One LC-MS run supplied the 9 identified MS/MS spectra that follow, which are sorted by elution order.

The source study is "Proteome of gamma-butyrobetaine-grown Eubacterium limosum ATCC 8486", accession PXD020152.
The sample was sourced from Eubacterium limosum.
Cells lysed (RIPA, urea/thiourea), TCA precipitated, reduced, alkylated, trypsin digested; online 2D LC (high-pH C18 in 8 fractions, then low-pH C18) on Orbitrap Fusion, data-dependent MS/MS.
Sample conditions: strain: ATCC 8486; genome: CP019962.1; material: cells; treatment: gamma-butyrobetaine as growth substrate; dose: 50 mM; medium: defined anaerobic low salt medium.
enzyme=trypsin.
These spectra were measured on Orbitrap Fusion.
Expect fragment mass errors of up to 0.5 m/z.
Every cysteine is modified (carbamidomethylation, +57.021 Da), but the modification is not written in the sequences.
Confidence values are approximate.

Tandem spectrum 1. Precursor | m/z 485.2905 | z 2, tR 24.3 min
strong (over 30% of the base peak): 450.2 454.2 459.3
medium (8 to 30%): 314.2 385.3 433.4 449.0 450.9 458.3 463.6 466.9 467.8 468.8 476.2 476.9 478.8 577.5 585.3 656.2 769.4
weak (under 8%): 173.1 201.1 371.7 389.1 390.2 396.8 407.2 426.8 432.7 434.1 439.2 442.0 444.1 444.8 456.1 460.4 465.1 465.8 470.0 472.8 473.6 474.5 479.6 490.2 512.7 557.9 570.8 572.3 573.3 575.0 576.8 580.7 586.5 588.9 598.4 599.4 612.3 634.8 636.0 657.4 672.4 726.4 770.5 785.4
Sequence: SLIAGGVQPK
Conf.: 98%
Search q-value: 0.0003
Fragment assignments:
a2	173.1
b2	201.1
b3	314.2
b4 or y8²⁺	385.3
y4-NH3	454.2
precursor-H2O²⁺	476.2
y6	585.3
b7	598.4
y7	656.2
y7 13C	657.4
b8	726.4
y8	769.4
y8 13C	770.5

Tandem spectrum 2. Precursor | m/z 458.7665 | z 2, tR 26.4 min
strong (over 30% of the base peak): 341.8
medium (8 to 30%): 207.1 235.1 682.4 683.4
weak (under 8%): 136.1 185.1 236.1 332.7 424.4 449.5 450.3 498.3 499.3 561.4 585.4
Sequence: YAPSPLLR
Conf.: 90%
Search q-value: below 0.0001
Fragment assignments:
a2	207.1
b2	235.1
y6²⁺	341.8
y6	682.4
y6 13C	683.4

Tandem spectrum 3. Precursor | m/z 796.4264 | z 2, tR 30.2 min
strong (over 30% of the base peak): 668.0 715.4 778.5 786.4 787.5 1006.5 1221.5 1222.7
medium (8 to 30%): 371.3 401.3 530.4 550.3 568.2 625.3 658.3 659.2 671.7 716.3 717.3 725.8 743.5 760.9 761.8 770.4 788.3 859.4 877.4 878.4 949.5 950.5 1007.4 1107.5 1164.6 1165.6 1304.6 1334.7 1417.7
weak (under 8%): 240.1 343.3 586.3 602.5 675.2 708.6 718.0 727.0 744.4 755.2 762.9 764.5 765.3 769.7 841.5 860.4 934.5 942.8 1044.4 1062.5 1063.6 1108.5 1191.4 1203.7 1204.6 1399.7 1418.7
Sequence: ASVIGGTGYAGQELLR
Conf.: 99%
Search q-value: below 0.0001
Fragment assignments:
b3-H2O	240.1
a4	343.3
b4	371.3
y3	401.3
y4	530.4
b7-H2O	568.2
b7	586.3
y12-H2O²⁺	602.5
b8-H2O	625.3
y5	658.3
y13²⁺	668.0
y6	715.4
y6 13C	716.3
y15²⁺	760.9
y7	786.4
precursor-H2O²⁺	787.5
b10-H2O	859.4
b10	877.4
b10 13C	878.4
b11	934.5
y8	949.5
y8 13C	950.5
y9	1006.5
y9 13C	1007.4
b12-H2O	1044.4
b12	1062.5
y10	1107.5
y10 13C	1108.5
y11	1164.6
y11 13C	1165.6
b13	1191.4
y12-H2O	1203.7
y12	1221.5
y12 13C	1222.7
b14	1304.6
y13	1334.7
b15-H2O	1399.7
b15	1417.7
b15 13C	1418.7

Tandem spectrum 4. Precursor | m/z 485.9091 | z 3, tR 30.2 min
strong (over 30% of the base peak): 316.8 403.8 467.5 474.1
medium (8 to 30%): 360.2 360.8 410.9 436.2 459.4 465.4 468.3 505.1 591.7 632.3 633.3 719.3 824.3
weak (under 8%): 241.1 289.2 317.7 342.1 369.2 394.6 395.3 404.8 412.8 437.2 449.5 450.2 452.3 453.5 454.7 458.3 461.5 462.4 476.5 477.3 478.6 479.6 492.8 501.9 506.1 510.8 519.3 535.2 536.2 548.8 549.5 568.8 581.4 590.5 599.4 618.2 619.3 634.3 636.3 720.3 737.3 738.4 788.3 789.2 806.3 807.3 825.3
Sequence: EETYLTSPVFNR
Conf.: 99%
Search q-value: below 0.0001
Fragment assignments:
y5²⁺	316.8
b3-H2O	342.1
b3 or y6²⁺	360.2
b7-H2O²⁺	403.8
y7²⁺	410.9
y3	436.2
y3 13C	437.2
y8²⁺	467.5
b4-H2O	505.1
b4-H2O 13C	506.1
y4	535.2
y4 13C	536.2
y9²⁺	548.8
y10²⁺	599.4
b5-H2O	618.2
b5-H2O 13C	619.3
y5	632.3
y5 13C	633.3
b5	636.3
y6 or b6-H2O	719.3
b6	737.3
b6 13C	738.4
b7-H2O	806.3
b7-H2O 13C	807.3
b7	824.3
b7 13C	825.3

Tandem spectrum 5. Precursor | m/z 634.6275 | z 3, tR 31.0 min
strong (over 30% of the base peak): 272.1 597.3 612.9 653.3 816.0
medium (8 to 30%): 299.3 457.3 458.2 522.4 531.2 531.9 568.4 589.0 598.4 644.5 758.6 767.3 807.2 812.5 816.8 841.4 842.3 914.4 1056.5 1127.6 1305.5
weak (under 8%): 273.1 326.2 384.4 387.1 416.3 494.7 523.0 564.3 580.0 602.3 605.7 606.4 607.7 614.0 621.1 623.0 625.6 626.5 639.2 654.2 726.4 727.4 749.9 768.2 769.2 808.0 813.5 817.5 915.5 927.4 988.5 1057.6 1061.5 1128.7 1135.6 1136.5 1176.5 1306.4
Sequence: HEDGTVQFFDEPLDPR
Conf.: 99%
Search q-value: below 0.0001
Fragment assignments:
y2	272.1
y5²⁺	299.3
y3	387.1
y8²⁺	494.7
b9-H2O²⁺	522.4
b9²⁺	531.2
y9²⁺	568.4
b10²⁺	589.0
y5	597.3
y5 13C	598.4
b6-H2O	621.1
b6	639.2
b11-H2O²⁺	644.5
b11²⁺	653.3
y6	726.4
b13²⁺	758.6
b7	767.3
b7 13C	768.2
b14²⁺	816.0
y7	841.4
y7 13C	842.3
b8	914.4
b8 13C	915.5
y8	988.5
b9	1061.5
y9	1135.6
y9 13C	1136.5
b10	1176.5
b11	1305.5
b11 13C	1306.4

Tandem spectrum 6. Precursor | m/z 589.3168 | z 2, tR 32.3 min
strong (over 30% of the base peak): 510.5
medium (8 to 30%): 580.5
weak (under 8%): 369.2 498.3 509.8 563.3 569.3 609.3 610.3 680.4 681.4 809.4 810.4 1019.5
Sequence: ASPLEAPFAFK
Conf.: 90%
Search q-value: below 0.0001
Fragment assignments:
b4	369.2
b5	498.3
y9²⁺	510.5
b6	569.3
precursor-H2O²⁺	580.5
y5	609.3
y5 13C	610.3
y6	680.4
y6 13C	681.4
y7	809.4
y7 13C	810.4
y9	1019.5

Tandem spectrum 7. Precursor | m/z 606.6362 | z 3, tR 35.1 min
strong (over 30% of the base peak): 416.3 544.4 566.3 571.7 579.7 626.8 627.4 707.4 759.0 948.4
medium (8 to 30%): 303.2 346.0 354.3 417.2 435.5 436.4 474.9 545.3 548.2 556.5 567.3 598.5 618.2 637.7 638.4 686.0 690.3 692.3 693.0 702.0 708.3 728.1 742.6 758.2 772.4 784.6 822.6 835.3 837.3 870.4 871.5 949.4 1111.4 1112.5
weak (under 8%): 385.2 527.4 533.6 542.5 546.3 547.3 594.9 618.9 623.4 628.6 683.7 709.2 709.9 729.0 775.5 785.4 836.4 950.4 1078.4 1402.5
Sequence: YSLAMGPDLYYQLQR
Conf.: 99%
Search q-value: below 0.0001
Fragment assignments:
y2	303.2
y5²⁺	354.3
y3	416.3
b9²⁺	474.9
y4	544.4
y4 13C	545.3
b10-H2O²⁺	547.3
b5-H2O	548.2
b10²⁺	556.5
b5	566.3
b5 13C	567.3
y9²⁺	598.5
b6	623.4
y10²⁺	626.8
b11²⁺	637.7
y5-NH3	690.3
y11²⁺	692.3
b12²⁺	702.0
y5	707.4
y5 13C	708.3
y12²⁺	728.1
b13²⁺	758.2
y13-H2O²⁺	775.5
y13²⁺	784.6
b14²⁺	822.6
b8	835.3
b8 13C	836.4
y6	870.4
y6 13C	871.5
b9	948.4
b9 13C	949.4
b10	1111.4
b10 13C	1112.5
b12	1402.5

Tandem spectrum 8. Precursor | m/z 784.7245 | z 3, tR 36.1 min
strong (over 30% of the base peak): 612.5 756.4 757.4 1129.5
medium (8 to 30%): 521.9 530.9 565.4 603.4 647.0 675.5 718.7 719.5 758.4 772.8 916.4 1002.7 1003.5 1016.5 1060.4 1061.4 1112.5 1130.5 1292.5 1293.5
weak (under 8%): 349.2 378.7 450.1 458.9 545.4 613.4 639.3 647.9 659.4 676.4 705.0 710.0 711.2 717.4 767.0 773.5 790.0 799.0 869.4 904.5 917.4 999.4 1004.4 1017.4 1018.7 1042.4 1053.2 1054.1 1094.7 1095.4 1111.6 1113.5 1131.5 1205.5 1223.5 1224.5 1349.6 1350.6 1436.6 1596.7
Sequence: LAINNLDDFIYGSCPNPVTTK
Conf.: 99%
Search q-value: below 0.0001
Fragment assignments:
y3	349.2
y7²⁺	378.7
y10-H2O²⁺	521.9
y10²⁺	530.9
y5	545.4
b10²⁺	565.4
y11-H2O²⁺	603.4
y11²⁺	612.5
b6	639.3
b11²⁺	647.0
y6	659.4
b12²⁺	675.5
b13²⁺	718.7
y7	756.4
y7 13C	757.4
b14²⁺	799.0
b8	869.4
b16²⁺	904.5
y8	916.4
y8 13C	917.4
b9-NH3	999.4
b18²⁺	1002.7
y9	1003.5
y9 13C	1004.4
b9	1016.5
b9 13C	1017.4
y10-H2O	1042.4
y10	1060.4
y10 13C	1061.4
b20-H2O²⁺	1094.7
b10-NH3	1112.5
b10-NH3 13C	1113.5
b10	1129.5
b10 13C	1130.5
y11-H2O	1205.5
y11	1223.5
y11 13C	1224.5
b11	1292.5
b11 13C	1293.5
b12	1349.6
b12 13C	1350.6
b13	1436.6
b14	1596.7

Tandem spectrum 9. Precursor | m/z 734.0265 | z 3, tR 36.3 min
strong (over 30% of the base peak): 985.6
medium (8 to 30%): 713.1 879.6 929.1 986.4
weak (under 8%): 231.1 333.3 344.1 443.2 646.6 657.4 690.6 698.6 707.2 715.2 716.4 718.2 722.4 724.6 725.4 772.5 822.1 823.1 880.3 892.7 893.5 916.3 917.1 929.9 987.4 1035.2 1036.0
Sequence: MVIVDVDHPEIEEFVDWK
Conf.: 99%
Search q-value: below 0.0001
Fragment assignments:
b2	231.1
b3	344.1
b6	657.4
y11²⁺	715.2
y13²⁺	822.1
y14²⁺	879.6
y15²⁺	929.1
y16²⁺	985.6
y17²⁺	1035.2